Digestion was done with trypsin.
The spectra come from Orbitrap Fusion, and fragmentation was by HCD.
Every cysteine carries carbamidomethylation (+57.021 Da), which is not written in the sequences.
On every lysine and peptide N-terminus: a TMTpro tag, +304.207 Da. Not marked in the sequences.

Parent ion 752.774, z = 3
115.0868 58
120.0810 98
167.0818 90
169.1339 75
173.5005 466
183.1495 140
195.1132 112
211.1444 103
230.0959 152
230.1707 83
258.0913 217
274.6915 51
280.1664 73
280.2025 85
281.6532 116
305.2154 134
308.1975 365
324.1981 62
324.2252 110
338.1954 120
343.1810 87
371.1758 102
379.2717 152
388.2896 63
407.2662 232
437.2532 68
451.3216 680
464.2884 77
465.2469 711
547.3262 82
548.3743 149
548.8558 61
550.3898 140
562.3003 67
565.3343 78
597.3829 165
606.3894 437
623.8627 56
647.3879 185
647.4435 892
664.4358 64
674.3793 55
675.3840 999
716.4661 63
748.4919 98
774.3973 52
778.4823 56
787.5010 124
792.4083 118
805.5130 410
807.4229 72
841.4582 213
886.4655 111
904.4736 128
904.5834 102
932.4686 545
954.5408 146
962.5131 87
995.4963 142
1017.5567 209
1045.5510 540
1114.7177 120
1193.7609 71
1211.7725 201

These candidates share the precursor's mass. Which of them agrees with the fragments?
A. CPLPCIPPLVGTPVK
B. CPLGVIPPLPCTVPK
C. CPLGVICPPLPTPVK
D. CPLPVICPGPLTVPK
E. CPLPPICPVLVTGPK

A.

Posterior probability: 0.99
Fragment ions: 451.3216: y1 +K, 550.3898: y2 +V, 647.4435: y3 +P, 324.2252: y3^2, 748.4919: y4 +T, 805.5130: y5 +G, 904.5834: y6 +V, 1114.7177: y8 +PL, 1211.7725: y9 +P, 606.3894: y9^2, 465.2469: b1 +C, 562.3003: b2 +P, 675.3840: b3 +L, 932.4686: b5 +PC, 1045.5510: b6 +I, 787.5010: y5-H2O, 548.8558: y8-H2O^2, 1193.7609: y9-H2O, 597.3829: y9-H2O^2, 437.2532: a1, 647.3879: a3, 904.4736: a5, 1017.5567: a6, 183.1495: int(PL-CO), 195.1132: int(PP), 211.1444: int(PL), 230.0959: int(PC-CO), 258.0913: int(PC), 308.1975: int(PLP), 371.1758: int(LPC), 407.2662: int(PPLV), 464.2884: int(PPLVG), 565.3343: int(PPLVGT), 305.2154: cleaved tag